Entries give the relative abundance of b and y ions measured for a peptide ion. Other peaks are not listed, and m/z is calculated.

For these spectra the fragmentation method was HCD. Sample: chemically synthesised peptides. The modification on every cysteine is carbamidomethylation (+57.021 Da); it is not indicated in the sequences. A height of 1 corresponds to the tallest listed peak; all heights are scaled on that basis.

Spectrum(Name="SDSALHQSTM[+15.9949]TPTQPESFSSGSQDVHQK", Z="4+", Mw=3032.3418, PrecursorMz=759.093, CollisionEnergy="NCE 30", peak_list=[
    (1532.698, 0.195, "y14"),
    (1306.602, 0.104, "y12"),
    (1219.570, 0.090, "y11"),
    (1175.500, 0.211, "b11"),
    (1074.452, 0.145, "b10"),
    (1072.502, 0.233, "y10"),
    (985.470, 0.245, "y9"),
    (980.456, 0.099, "y18++"),
    (944.435, 0.054, "y26+++"),
    (929.932, 0.399, "y17++"),
    (927.417, 0.129, "b9"),
    (898.438, 0.203, "y8"),
    (881.406, 0.133, "y16++"),
    (841.416, 0.106, "y7"),
    (830.882, 0.050, "y15++"),
    (826.369, 0.126, "b8"),
    (808.364, 0.046, "y22+++"),
    (766.852, 1.000, "y14++"),
    (754.384, 0.108, "y6"),
    (739.337, 0.160, "b7"),
    (718.326, 0.035, "y13++"),
    (687.304, 0.056, "b13++"),
    (653.805, 0.123, "y12++"),
    (626.326, 0.110, "y5"),
    (620.290, 0.183, "y17+++"),
    (611.278, 0.122, "b6"),
    (610.289, 0.057, "y11++"),
    (588.253, 0.088, "b11++"),
    (537.730, 0.077, "b10++"),
    (536.755, 0.073, "y10++"),
    (511.571, 0.102, "y14+++"),
    (511.299, 0.139, "y4"),
    (493.239, 0.069, "y9++"),
    (479.220, 0.022, "y13+++"),
    (474.219, 0.035, "b5"),
    (464.212, 0.029, "b9++"),
    (449.723, 0.049, "y8++"),
    (421.212, 0.031, "y7++"),
    (412.230, 0.225, "y3"),
    (361.135, 0.040, "b4"),
    (290.098, 0.043, "b3"),
    (275.171, 0.124, "y2"),
    (203.066, 0.166, "b2"),
    (147.113, 0.087, "y1")
])

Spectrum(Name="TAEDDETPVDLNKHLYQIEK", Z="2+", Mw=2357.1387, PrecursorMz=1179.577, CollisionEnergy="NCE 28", peak_list=[
    (1678.792, 0.067, "b15"),
    (1596.874, 0.770, "y13"),
    (1400.753, 0.277, "y11"),
    (1285.726, 0.604, "y10"),
    (1186.511, 0.056, "b11"),
    (1172.642, 0.274, "y9"),
    (1106.524, 1.000, "b19++"),
    (1093.534, 0.284, "y18++"),
    (1073.427, 0.273, "b10"),
    (1058.599, 0.211, "y8"),
    (1042.003, 0.849, "b18++"),
    (1029.013, 0.488, "y17++"),
    (985.461, 0.437, "b17++"),
    (971.499, 0.914, "y16++"),
    (958.400, 0.150, "b9"),
    (930.504, 0.557, "y7"),
    (921.431, 0.061, "b16++"),
    (913.986, 0.670, "y15++"),
    (849.465, 0.437, "y14++"),
    (798.941, 0.537, "y13++"),
    (793.445, 0.295, "y6"),
    (762.279, 0.563, "b7"),
    (680.361, 0.490, "y5"),
    (661.231, 0.248, "b6"),
    (532.189, 0.172, "b5"),
    (517.298, 0.309, "y4"),
    (417.162, 0.119, "b4"),
    (389.239, 0.299, "y3"),
    (276.155, 0.073, "y2"),
    (173.092, 0.070, "b2"),
    (147.113, 0.036, "y1")
])

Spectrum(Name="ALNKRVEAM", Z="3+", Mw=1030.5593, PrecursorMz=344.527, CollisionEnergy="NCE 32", peak_list=[
    (847.445, 0.096, "y7"),
    (811.478, 0.347, "b7"),
    (733.403, 0.138, "y6"),
    (605.308, 0.063, "y5"),
    (583.367, 0.093, "b5"),
    (441.761, 0.108, "b8++"),
    (424.226, 0.100, "y7++"),
    (406.243, 0.312, "b7++"),
    (299.171, 0.078, "b3"),
    (292.187, 0.078, "b5++"),
    (221.095, 0.117, "y2"),
    (185.128, 0.489, "b2"),
    (150.058, 1.000, "y1")
])

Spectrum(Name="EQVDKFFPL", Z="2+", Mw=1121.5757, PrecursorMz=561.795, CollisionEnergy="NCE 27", peak_list=[
    (894.436, 0.216, "b7"),
    (865.482, 0.200, "y7"),
    (766.413, 0.157, "y6"),
    (747.367, 0.041, "b6"),
    (651.386, 0.026, "y5"),
    (433.245, 0.014, "y7++"),
    (376.223, 0.050, "y3"),
    (357.177, 0.017, "b3"),
    (258.108, 0.103, "b2"),
    (229.155, 1.000, "y2"),
    (132.102, 0.039, "y1")
])

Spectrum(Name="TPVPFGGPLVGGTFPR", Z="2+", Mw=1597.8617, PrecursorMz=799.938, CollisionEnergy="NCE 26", peak_list=[
    (1400.769, 0.029, "y14"),
    (1301.700, 0.424, "y13"),
    (1204.647, 0.055, "y12"),
    (1180.636, 0.002, "b13"),
    (1057.579, 0.119, "y11"),
    (1000.557, 0.059, "y10"),
    (965.545, 0.022, "b10"),
    (943.536, 0.083, "y9"),
    (866.477, 0.007, "b9"),
    (846.483, 0.006, "y8"),
    (749.414, 0.029, "y15++"),
    (733.399, 0.026, "y7"),
    (700.888, 0.213, "y14++"),
    (656.340, 0.024, "b7"),
    (651.354, 1.000, "y13++"),
    (634.331, 0.124, "y6"),
    (602.827, 0.015, "y12++"),
    (599.319, 0.018, "b6"),
    (577.309, 0.014, "y5"),
    (542.297, 0.023, "b5"),
    (520.288, 0.003, "y4"),
    (472.272, 0.002, "y9++"),
    (419.240, 0.011, "y3"),
    (395.229, 0.024, "b4"),
    (298.176, 0.242, "b3"),
    (272.172, 0.019, "y2"),
    (199.108, 0.112, "b2"),
    (175.119, 0.002, "y1")
])

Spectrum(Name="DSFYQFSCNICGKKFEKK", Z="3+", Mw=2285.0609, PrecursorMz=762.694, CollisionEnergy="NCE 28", peak_list=[
    (1042.508, 0.133, "y16++"),
    (1024.561, 0.083, "y8"),
    (968.974, 0.788, "y15++"),
    (887.442, 0.689, "y14++"),
    (823.413, 1.000, "y13++"),
    (749.879, 0.422, "y12++"),
    (706.363, 0.098, "y11++"),
    (679.414, 0.073, "y5"),
    (626.348, 0.060, "y10++"),
    (551.319, 0.082, "y4"),
    (513.198, 0.115, "b4"),
    (350.135, 0.274, "b3"),
    (275.208, 0.134, "y2"),
    (203.066, 0.135, "b2"),
    (147.113, 0.182, "y1")
])

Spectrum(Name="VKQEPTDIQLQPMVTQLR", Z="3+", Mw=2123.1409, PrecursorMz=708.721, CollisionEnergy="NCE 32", peak_list=[
    (1280.684, 0.035, "b11"),
    (1152.626, 0.041, "b10"),
    (1085.614, 0.059, "y9"),
    (1039.542, 0.122, "b9"),
    (975.522, 0.011, "b17++"),
    (972.530, 0.092, "y8"),
    (911.483, 0.088, "b8"),
    (844.471, 1.000, "y7"),
    (798.399, 0.114, "b7"),
    (747.418, 0.094, "y6"),
    (683.372, 0.017, "b6"),
    (640.846, 0.013, "b11++"),
    (616.378, 0.140, "y5"),
    (576.817, 0.038, "b10++"),
    (520.275, 0.074, "b9++"),
    (517.309, 0.119, "y4"),
    (485.272, 0.068, "b4"),
    (456.245, 0.050, "b8++"),
    (422.739, 0.154, "y7++"),
    (416.262, 0.016, "y3"),
    (399.703, 0.052, "b7++"),
    (356.229, 0.028, "b3"),
    (288.203, 0.022, "y2"),
    (228.171, 0.037, "b2"),
    (175.119, 0.064, "y1")
])

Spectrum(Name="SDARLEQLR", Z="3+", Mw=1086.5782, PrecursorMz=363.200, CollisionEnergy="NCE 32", peak_list=[
    (672.331, 0.010, "b6"),
    (658.388, 0.202, "y5"),
    (545.304, 0.121, "y4"),
    (543.289, 0.007, "b5"),
    (500.780, 0.385, "y8++"),
    (443.267, 1.000, "y7++"),
    (430.204, 0.026, "b4"),
    (416.262, 0.142, "y3"),
    (407.748, 0.068, "y6++"),
    (288.203, 0.075, "y2"),
    (274.103, 0.004, "b3"),
    (215.606, 0.009, "b4++"),
    (203.066, 0.063, "b2"),
    (175.119, 0.256, "y1")
])

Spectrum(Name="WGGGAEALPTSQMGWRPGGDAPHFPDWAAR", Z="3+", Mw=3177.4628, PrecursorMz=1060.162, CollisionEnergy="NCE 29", peak_list=[
    (1496.699, 0.041, "y29++"),
    (1493.692, 0.020, "y14"),
    (1468.188, 0.024, "y28++"),
    (1439.677, 0.020, "y27++"),
    (1411.167, 0.020, "y26++"),
    (1375.648, 0.079, "y25++"),
    (1339.618, 0.019, "y12"),
    (1338.606, 0.021, "b26++"),
    (1311.127, 0.149, "y24++"),
    (1275.608, 0.176, "y23++"),
    (1232.566, 0.011, "b24++"),
    (1219.066, 1.000, "y22++"),
    (1170.540, 0.034, "y21++"),
    (1167.569, 0.108, "y10"),
    (1120.016, 0.036, "y20++"),
    (1096.532, 0.024, "y9"),
    (1076.500, 0.025, "y19++"),
    (1012.471, 0.039, "y18++"),
    (1006.458, 0.007, "b20++"),
    (999.480, 0.013, "y8"),
    (946.951, 0.051, "y17++"),
    (918.440, 0.011, "y16++"),
    (862.421, 0.029, "y7"),
    (843.396, 0.005, "b16++"),
    (839.405, 0.006, "b9"),
    (825.400, 0.024, "y15++"),
    (747.350, 0.014, "y14++"),
    (742.352, 0.139, "b8"),
    (715.352, 0.070, "y6"),
    (670.313, 0.004, "y12++"),
    (629.268, 0.088, "b7"),
    (618.299, 0.004, "y5"),
    (558.231, 0.053, "b6"),
    (548.770, 0.019, "y9++"),
    (503.272, 0.196, "y4"),
    (500.243, 0.020, "y8++"),
    (429.188, 0.046, "b5"),
    (358.151, 0.026, "b4"),
    (317.193, 0.005, "y3"),
    (301.130, 0.019, "b3"),
    (246.156, 0.005, "y2"),
    (244.108, 0.023, "b2"),
    (175.119, 0.026, "y1")
])